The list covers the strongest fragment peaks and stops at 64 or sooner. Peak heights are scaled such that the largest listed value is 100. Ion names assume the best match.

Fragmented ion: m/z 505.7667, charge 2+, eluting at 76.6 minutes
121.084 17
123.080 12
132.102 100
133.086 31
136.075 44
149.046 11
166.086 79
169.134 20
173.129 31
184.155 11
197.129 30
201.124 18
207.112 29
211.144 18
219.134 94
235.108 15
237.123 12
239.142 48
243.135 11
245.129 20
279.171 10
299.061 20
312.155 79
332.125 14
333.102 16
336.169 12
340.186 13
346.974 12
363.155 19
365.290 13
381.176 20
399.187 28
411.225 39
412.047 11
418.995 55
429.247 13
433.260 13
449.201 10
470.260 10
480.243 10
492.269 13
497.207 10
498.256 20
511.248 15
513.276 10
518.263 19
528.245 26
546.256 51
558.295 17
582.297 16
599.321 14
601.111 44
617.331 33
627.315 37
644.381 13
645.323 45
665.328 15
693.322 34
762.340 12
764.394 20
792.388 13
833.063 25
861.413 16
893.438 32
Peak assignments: 132.102 = y1+ +L | 219.134 = y2+ +S | 513.276 = y4+ +FF | 197.129 = b2+ +VP | 411.225 = b4+ +VD | 498.256 = b5+ +S | 645.323 = b6+ +F | 792.388 = b7+ +F | 201.124 = y2-H2O+ | 582.297 = y5-H2O+ | 893.438 = y8-H2O+ | 480.243 = b5-H2O+ | 627.315 = b6-H2O+ | 861.413 = b8-H2O+ | 169.134 = a2+ | 470.260 = a5+ | 617.331 = a6+ | 764.394 = a7+ | 312.155 = internal PVD | 399.187 = internal PVDS | 449.201 = internal VDSF | 497.207 = internal DSFF | 546.256 = internal PVDSF | 693.322 = internal PVDSFF
Match: VPVDSFFSL - 98%
Modified residues: none
Monoisotopic mass: 1009.5120 Da
Mass error: +6.7 ppm
Share of listed intensity explained: 48%
Cleavages seen: 6 of 8
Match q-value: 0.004
Source protein: Acyl-CoA dehydrogenase family member 10 (ACAD10, Q6JQN1)
Residues: 117-125
Protein's organism: Homo sapiens
Order not fixed by the main ion series: V1-P2, V3-D4

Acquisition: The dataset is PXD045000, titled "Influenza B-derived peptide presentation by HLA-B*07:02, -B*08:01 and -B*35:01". The sample was prepared from Homo sapiens. Conditions of this sample: strain: C1R.B*35:01; material: B-lymphoblastoid cells; genotype: transfected with HLA-B*35:01; treatment: uninfected; extract: HLA class I peptides immunopurified with W6/32 antibody; fraction: pool 3. No enzymatic digestion preceded the measurement of these peptides. The instrument used was Q Exactive.